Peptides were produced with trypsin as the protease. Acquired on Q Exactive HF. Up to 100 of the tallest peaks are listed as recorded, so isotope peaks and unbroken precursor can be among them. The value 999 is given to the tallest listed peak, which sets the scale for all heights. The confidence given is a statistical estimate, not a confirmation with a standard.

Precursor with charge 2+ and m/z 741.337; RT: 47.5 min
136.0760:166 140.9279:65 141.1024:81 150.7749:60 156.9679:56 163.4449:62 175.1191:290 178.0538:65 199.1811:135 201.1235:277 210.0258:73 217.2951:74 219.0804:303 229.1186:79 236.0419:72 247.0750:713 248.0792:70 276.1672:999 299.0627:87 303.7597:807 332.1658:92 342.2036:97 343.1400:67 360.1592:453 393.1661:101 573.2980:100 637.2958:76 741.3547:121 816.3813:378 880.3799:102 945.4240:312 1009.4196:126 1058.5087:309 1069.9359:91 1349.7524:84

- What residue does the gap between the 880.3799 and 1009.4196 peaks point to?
  Difference 129.0397, in line with glutamate (E) (residue mass 129.0426).

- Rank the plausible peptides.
  MDILENEVM(+15.99)DTR
ID confidence: 0.99

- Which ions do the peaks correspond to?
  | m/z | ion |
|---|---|
| 175.12 | y(1) |
| 201.12 | internal DI-CO |
| 219.08 | a(2) |
| 229.12 | internal DI |
| 247.08 | b(2) |
| 248.08 | b(2) M+1 |
| 276.17 | y(2) |
| 332.17 | a(3) |
| 342.20 | internal DIL |
| 360.16 | b(3) |
| 573.30 | y(5)-CH4SO |
| 637.30 | y(5) |
| 816.38 | y(7)-CH4SO |
| 880.38 | y(7) |
| 945.42 | y(8)-CH4SO |
| 1009.42 | y(8) |
| 1058.51 | y(9)-CH4SO |

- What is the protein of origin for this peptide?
  Glutathione S-transferase (A0A3Q2I9R9), residues 213 to 224 (not unique: other genes encoding it, 4).

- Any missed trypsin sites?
  None.